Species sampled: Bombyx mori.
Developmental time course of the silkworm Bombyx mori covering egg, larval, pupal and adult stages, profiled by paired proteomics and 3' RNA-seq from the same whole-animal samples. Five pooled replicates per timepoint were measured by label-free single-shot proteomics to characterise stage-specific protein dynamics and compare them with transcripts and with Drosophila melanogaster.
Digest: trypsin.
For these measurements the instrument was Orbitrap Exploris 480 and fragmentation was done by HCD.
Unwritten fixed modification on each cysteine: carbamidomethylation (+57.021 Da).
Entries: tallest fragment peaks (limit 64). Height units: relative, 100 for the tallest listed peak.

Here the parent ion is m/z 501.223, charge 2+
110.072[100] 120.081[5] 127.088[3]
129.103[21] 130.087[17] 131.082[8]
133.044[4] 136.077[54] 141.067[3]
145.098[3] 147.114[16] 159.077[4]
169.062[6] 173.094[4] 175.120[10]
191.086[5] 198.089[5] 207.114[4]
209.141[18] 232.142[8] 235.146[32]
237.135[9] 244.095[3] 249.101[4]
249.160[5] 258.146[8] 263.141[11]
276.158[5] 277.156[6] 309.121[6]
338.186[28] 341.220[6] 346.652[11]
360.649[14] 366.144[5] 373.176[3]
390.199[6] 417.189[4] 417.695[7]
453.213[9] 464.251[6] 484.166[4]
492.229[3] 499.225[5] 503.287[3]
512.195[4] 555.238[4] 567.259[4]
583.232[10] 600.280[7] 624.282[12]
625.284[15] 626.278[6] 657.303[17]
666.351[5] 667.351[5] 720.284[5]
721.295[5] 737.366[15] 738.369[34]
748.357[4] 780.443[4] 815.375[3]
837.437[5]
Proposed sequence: EGGTGFDYR (confidence 99%)
Mods: none
Monoisotopic mass: 1000.4250 Da
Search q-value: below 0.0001
Observed mass: 1000.431 Da
Residues the ladder does not order: E1-G2
Labelled peaks:
175.120 y1
338.186 y2
453.213 y3
600.280 y4
657.303 y5
815.375 y7
244.095 b3
169.062 b2-H2O
159.077 a2
120.081 F immonium
136.077 Y immonium
Another precursor seems to contribute: HVDCAHIYLNEK (3+), giving y1 147.114, b2 237.135, y2 276.158, y3 390.199, y4 503.287, b4 512.195, b5 583.232, y5 666.351